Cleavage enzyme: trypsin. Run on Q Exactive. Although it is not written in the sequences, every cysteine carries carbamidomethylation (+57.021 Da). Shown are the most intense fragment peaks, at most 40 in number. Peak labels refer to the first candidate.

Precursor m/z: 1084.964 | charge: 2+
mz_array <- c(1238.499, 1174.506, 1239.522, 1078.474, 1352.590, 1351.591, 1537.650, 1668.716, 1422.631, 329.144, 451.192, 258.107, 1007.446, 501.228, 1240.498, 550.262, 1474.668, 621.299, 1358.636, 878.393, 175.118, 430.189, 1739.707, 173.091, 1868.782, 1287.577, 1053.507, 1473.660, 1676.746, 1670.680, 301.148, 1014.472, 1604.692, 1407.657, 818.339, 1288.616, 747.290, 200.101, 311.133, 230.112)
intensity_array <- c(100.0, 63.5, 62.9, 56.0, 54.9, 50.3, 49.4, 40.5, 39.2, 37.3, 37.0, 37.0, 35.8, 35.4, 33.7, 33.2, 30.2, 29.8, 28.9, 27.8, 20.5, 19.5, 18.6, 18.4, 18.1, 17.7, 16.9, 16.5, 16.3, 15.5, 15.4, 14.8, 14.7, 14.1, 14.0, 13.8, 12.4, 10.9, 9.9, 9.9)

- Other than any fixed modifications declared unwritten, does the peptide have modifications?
  Yes, oxidation on M17.

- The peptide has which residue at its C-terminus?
  The residue is arginine (R).

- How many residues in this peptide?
  The peptide has 19 residues.

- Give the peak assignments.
  173.091 (b2); 175.118 (y1); 200.101 (internal AQ); 230.112 (internal QE-CO); 258.107 (internal QE); 301.148 (b3); 311.133 (internal AQE-H2O); 329.144 (internal AQE); 430.189 (b4); 451.192 (y3); 501.228 (b5); 550.262 (y4); 621.299 (y5); 747.290 (b7); 818.339 (b8); 878.393 (y7); 1007.446 (y8); 1014.472 (y9-CH4SO); 1078.474 (y9); 1174.506 (y10-CH4SO); 1238.499 (y10); 1351.591 (y11); 1352.590 (y11 13C); 1358.636 (y12-CH4SO); 1422.631 (y12); 1473.660 (y13-CH4SO); 1537.650 (y13); 1604.692 (y14-CH4SO); 1668.716 (y14); 1739.707 (y15); 1868.782 (y16)

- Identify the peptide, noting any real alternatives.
  TAQEAMDALCAEQEAVM(ox)ER
Confidence: high